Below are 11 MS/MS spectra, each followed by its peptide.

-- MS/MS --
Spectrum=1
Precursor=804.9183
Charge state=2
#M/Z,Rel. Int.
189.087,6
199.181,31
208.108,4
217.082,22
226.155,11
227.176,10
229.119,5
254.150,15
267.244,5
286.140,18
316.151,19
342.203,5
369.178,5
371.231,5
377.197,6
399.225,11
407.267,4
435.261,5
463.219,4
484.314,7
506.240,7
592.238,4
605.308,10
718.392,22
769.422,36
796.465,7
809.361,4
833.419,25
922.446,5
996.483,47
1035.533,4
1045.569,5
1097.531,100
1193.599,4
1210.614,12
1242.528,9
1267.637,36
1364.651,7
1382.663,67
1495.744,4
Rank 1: LLDGLTYDIVEMAR
Match confidence: 99%
PTMs: none | Formula: C71H117N17O23S | Share of listed intensity explained: 71% | Backbone bonds with an ion: 11 of 13 | Organism: Saccharomyces cerevisiae | Precursor neutral mass: 1607.822 Da
Interpreted peaks: y9 = 1097.531 | y12 = 1382.663 | y8 = 996.483 | y11 = 1267.637 | a2 = 199.181 | y7 = 833.419 | y6 = 718.392 | int LDG = 286.140 | y10 = 1210.614 | b4 = 399.225 | b2 = 227.176 | y5 = 605.308 | y12-H2O = 1364.651 | y4 = 506.240 | y3 = 377.197 | int LD = 229.119 | b3 = 342.203 | a4 = 371.231 | y13 = 1495.744 | y10-NH3 = 1193.599

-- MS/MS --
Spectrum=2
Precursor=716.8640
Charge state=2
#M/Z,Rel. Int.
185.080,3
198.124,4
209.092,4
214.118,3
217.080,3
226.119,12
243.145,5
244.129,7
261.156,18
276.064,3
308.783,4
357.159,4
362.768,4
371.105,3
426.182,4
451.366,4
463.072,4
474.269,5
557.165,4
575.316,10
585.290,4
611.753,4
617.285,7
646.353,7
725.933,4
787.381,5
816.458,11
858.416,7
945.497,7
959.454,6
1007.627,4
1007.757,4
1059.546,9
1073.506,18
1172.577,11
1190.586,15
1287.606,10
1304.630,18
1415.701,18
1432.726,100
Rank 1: KNMNEGLATNVNK
Match confidence: 99%
PTMs: none | Formula: C58H101N19O21S | Share of listed intensity explained: 75% | Backbone bonds with an ion: 10 of 12 | Organism: Saccharomyces cerevisiae | Precursor neutral mass: 1431.713 Da
Interpreted peaks: prec = 1432.726 | y2 = 261.156 | y12 = 1304.630 | b10 = 1073.506 | y11 = 1190.586 | b2-NH3 = 226.119 | y8 = 816.458 | b11 = 1172.577 | y12-NH3 = 1287.606 | y5 = 575.316 | y10 = 1059.546 | y6 = 646.353 | y2-NH3 = 244.129 | y9 = 945.497 | b8 = 858.416 | b7 = 787.381 | b2 = 243.145 | y4 = 474.269 | b3-NH3 = 357.159 | int NV = 214.118

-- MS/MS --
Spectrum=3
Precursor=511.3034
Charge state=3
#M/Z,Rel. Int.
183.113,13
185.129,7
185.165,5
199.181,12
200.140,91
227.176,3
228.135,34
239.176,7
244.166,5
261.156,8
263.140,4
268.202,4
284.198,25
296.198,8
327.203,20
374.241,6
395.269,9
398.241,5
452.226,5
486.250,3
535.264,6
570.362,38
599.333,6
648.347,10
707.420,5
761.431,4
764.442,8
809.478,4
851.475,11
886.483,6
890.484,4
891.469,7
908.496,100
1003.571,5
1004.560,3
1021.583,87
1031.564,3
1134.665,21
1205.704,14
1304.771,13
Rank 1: NIVALIGSGHPVLNK
Match confidence: 99%
PTMs: none | Formula: C69H118N20O19 | Share of listed intensity explained: 84% | Backbone bonds with an ion: 11 of 14 | Organism: Saccharomyces cerevisiae | Precursor neutral mass: 1530.888 Da
Interpreted peaks: y9 = 908.496 | a2 = 200.140 | y10 = 1021.583 | y5 = 570.362 | b2 = 228.135 | int IVA = 284.198 | y11 = 1134.665 | b3 = 327.203 | y12 = 1205.704 | y13 = 1304.771 | int LI-CO = 199.181 | y8 = 851.475 | y7 = 764.442 | y2 = 261.156 | y9-NH3 = 891.469 | int AL = 185.129 | y3 = 374.241 | y10-H2O = 1003.571 | y6 = 707.420 | b4 = 398.241 | y9-H2O = 890.484 | int LI = 227.176 | y10-NH3 = 1004.560

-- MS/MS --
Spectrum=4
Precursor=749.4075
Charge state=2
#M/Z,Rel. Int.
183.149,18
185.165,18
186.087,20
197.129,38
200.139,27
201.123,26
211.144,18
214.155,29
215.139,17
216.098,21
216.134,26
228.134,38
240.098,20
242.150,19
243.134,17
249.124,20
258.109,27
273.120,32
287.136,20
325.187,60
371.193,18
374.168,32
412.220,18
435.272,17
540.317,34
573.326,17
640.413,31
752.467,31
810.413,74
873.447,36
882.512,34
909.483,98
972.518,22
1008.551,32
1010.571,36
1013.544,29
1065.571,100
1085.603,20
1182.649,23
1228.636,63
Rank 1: VGIYGVVSSFNTVR
Match confidence: 90%
PTMs: none | Formula: C68H108N18O20 | Share of listed intensity explained: 29% | Backbone bonds with an ion: 5 of 13 | Organism: Saccharomyces cerevisiae | Precursor neutral mass: 1496.800 Da
Interpreted peaks: y10 = 1065.571 | y8 = 909.483 | y7 = 810.413 | y11 = 1228.636 | y9 = 1008.551

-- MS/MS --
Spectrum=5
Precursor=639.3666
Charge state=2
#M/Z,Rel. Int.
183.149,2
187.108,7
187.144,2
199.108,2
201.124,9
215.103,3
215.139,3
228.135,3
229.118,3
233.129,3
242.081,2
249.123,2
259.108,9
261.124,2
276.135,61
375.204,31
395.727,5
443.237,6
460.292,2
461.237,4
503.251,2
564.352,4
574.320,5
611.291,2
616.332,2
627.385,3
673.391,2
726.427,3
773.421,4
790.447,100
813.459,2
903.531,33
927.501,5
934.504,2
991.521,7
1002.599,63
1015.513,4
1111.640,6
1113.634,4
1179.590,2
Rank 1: FQVIPEYLIR
Match confidence: 90%
PTMs: none | Formula: C62H96N14O15 | Share of listed intensity explained: 77% | Backbone bonds with an ion: 4 of 9 | Organism: Saccharomyces cerevisiae | Precursor neutral mass: 1276.719 Da
Interpreted peaks: y6 = 790.447 | y8 = 1002.599 | b2 = 276.135 | y7 = 903.531 | b3 = 375.204 | b2-NH3 = 259.108 | y6(2+) = 395.727 | y4 = 564.352 | y9-NH3 = 1113.634 | y6-NH3 = 773.421 | int QV = 228.135 | int IPEY = 503.251 | int PEYLI = 616.332

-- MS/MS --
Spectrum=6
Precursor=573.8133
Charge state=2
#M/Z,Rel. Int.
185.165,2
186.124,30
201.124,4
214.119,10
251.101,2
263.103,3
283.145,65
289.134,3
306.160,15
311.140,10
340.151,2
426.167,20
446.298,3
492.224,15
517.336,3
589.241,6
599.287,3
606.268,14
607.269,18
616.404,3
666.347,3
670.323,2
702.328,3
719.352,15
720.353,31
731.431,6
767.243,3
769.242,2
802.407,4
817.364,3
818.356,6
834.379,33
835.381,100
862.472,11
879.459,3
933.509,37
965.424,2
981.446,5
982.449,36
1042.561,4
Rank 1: NVAMDVASIVK
Match confidence: 99%
PTMs: none | Formula: C49H87N13O16S | Share of listed intensity explained: 19% | Backbone bonds with an ion: 6 of 10 | Organism: Saccharomyces cerevisiae | Precursor neutral mass: 1145.612 Da
Interpreted peaks: y9 = 933.509 | a2 = 186.124 | y8 = 862.472 | b2 = 214.119 | y7 = 731.431 | y6 = 616.404 | y4 = 446.298 | y5 = 517.336

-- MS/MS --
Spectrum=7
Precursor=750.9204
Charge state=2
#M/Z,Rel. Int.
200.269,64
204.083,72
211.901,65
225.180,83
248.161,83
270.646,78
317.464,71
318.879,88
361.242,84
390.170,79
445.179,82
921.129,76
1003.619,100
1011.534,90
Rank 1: [-17.0265]-QSVM[+15.9949]ELINLIITK
Match confidence: 90%
PTMs: cyclisation to pyroglutamate on the N-terminus and oxidation on M4 | Formula: C67H117N15O21S | Share of listed intensity explained: 29% | Backbone bonds with an ion: 3 of 12 | Organism: Saccharomyces cerevisiae | Precursor neutral mass: 1499.826 Da
Interpreted peaks: y3 = 361.242 | y2 = 248.161 | b4 = 445.179 | int M[+15.9949]EL = 390.170

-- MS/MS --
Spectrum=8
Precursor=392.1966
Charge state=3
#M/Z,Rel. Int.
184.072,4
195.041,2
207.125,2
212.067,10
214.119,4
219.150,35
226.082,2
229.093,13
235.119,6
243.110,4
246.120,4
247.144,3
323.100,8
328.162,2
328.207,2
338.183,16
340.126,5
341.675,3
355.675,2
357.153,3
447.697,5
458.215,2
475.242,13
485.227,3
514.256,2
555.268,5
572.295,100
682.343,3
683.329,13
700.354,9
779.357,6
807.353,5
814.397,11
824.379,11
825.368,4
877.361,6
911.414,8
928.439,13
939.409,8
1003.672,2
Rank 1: FVNNQPHYR
Match confidence: 99%
PTMs: none | Formula: C53H75N17O14 | Share of listed intensity explained: 71% | Backbone bonds with an ion: 6 of 8 | Organism: Saccharomyces cerevisiae | Precursor neutral mass: 1173.568 Da
Interpreted peaks: y4 = 572.295 | a2 = 219.150 | y2 = 338.183 | y7 = 928.439 | int NN = 229.093 | y3 = 475.242 | y5-NH3 = 683.329 | y6 = 814.397 | y7-NH3 = 911.414 | int PH = 235.119 | y4-NH3 = 555.268 | int NQ = 243.110 | int VN = 214.119 | int NNQ = 357.153 | b2 = 247.144 | y8(2+) = 514.256 | y3-NH3 = 458.215 | int VNN = 328.162 | int PH-CO = 207.125

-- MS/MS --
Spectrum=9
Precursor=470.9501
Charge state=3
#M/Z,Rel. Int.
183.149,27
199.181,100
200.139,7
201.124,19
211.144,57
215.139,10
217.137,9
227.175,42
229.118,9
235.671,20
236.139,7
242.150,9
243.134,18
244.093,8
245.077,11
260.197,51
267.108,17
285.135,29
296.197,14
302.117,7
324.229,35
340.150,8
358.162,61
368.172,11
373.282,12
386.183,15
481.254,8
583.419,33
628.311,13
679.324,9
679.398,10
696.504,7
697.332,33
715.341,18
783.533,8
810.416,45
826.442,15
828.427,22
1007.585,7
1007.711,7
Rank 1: FHTIESLLPLIK
Match confidence: 99%
PTMs: none | Formula: C68H111N15O17 | Share of listed intensity explained: 42% | Backbone bonds with an ion: 8 of 11 | Organism: Saccharomyces cerevisiae | Precursor neutral mass: 1409.828 Da
Interpreted peaks: y2 = 260.197 | b7-H2O = 810.416 | int LLP = 324.229 | y5 = 583.419 | b6-H2O = 697.332 | b2 = 285.135 | b7 = 828.427 | y4(2+) = 235.671 | b6 = 715.341 | b3 = 386.183 | b5 = 628.311 | y3 = 373.282 | b3-H2O = 368.172 | y7 = 783.533 | b4-H2O = 481.254 | y6 = 696.504

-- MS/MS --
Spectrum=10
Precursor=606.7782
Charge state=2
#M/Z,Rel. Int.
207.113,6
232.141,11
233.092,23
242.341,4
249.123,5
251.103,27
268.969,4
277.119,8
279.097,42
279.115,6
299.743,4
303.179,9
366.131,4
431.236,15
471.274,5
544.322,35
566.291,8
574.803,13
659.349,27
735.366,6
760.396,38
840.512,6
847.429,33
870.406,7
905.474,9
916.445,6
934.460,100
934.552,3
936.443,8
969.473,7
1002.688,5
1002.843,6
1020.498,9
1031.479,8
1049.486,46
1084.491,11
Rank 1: YDSSTDLQAGR
Match confidence: 99%
PTMs: none | Formula: C49H77N15O21 | Share of listed intensity explained: 71% | Backbone bonds with an ion: 9 of 10 | Organism: Saccharomyces cerevisiae | Precursor neutral mass: 1211.542 Da
Interpreted peaks: y9 = 934.460 | y10 = 1049.486 | b2 = 279.097 | y7 = 760.396 | y5 = 544.322 | y8 = 847.429 | y6 = 659.349 | a2 = 251.103 | y4 = 431.236 | y2 = 232.141 | y3 = 303.179 | y10-H2O = 1031.479 | y9-H2O = 916.445 | b3 = 366.131

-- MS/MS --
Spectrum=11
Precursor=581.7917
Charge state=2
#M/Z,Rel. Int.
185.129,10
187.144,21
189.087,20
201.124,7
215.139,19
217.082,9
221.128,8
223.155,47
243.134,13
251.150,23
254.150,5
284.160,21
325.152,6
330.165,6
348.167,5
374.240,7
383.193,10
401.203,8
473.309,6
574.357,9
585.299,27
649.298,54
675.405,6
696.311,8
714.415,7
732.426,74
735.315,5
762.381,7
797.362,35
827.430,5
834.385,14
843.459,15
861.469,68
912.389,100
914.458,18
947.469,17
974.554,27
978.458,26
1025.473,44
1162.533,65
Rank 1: ALSEIPM[+15.9949]TER
Match confidence: 90%
PTMs: oxidation on M7 | Formula: C48H83N13O18S | Share of listed intensity explained: 20% | Backbone bonds with an ion: 3 of 9 | Organism: Saccharomyces cerevisiae | Precursor neutral mass: 1161.569 Da
Interpreted peaks: y5 = 649.298 | y5-CH4SO = 585.299 | y8 = 978.458 | y8-CH4SO = 914.458 | b2 = 185.129 | b4-H2O = 383.193 | b4 = 401.203 | y6 = 762.381 | y5(2+) = 325.152 | b3-H2O = 254.150 | y7-CH4SO = 827.430

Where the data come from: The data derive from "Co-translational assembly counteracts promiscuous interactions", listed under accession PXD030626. Biological source: Saccharomyces cerevisiae. Protein cleavage by trypsin. The measurements were made on Orbitrap Fusion Lumos. Fragments with a clear isotope pattern were recalculated as singly charged ions.